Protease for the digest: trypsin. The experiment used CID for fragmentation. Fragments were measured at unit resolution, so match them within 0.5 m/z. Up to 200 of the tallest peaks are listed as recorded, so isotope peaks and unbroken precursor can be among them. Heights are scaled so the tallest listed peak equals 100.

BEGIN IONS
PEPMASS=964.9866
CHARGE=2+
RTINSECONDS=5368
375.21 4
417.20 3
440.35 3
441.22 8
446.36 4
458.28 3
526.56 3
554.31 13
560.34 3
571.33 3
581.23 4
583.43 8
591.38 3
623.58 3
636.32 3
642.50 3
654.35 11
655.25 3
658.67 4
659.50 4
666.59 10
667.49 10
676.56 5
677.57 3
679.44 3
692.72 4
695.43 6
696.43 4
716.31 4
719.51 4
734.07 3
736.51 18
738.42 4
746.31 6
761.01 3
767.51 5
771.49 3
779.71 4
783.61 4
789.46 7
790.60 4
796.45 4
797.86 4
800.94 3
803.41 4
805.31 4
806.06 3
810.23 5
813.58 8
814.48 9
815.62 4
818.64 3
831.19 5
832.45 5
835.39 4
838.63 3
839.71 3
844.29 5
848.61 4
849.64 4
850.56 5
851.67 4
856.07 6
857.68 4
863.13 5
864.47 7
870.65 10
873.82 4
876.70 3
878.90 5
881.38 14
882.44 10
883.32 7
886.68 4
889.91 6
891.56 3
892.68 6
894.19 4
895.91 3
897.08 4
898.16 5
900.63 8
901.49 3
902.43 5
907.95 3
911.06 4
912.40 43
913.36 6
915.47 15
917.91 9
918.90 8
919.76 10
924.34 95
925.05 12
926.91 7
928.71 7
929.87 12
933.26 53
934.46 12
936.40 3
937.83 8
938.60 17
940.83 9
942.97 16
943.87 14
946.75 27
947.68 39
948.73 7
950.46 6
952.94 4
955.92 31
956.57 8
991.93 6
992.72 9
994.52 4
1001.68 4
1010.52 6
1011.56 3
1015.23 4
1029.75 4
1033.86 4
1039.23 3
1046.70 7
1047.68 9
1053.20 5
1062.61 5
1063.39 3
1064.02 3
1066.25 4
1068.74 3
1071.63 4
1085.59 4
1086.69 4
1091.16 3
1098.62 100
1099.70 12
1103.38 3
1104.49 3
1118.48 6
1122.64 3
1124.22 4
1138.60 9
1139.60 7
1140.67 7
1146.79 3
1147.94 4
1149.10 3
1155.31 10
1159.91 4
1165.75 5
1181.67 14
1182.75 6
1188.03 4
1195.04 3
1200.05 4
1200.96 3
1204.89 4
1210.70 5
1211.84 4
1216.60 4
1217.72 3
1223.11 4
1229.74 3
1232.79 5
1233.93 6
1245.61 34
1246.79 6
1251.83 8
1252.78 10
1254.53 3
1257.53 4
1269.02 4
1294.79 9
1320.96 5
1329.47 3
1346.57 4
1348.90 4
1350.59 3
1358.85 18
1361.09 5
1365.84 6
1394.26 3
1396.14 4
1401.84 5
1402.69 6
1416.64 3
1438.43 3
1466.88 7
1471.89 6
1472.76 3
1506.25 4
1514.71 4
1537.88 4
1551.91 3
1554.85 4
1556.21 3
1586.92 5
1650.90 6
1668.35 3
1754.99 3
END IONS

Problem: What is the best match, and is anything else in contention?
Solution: QTIDLLM(ox)PMSEAHASLR
Confidence: confident

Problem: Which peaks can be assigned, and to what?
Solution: 375.21 = y3; 440.35 = b4-H2O; 441.22 = b4-NH3; 446.36 = y4; 458.28 = b4; 554.31 = b5-NH3; 571.33 = b5; 583.43 = y5; 654.35 = y6; 655.25 = y6 iso1; 666.59 = b6-H2O; 667.49 = b6-NH3; 736.51 = y13++; 813.58 = b7-H2O; 814.48 = b7-NH3; 815.62 = b7-NH3 iso1; 870.65 = y8; 955.92 = parent-H2O++; 1098.62 = y10; 1099.70 = y10 iso1; 1245.61 = y11; 1246.79 = y11 iso1; 1358.85 = y12; 1554.85 = b14; 1754.99 = b16

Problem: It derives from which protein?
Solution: Phenylalanine--tRNA ligase beta subunit (pheT, Q9AGR3), residues 538 to 554; number of other genes with the same peptide: 4.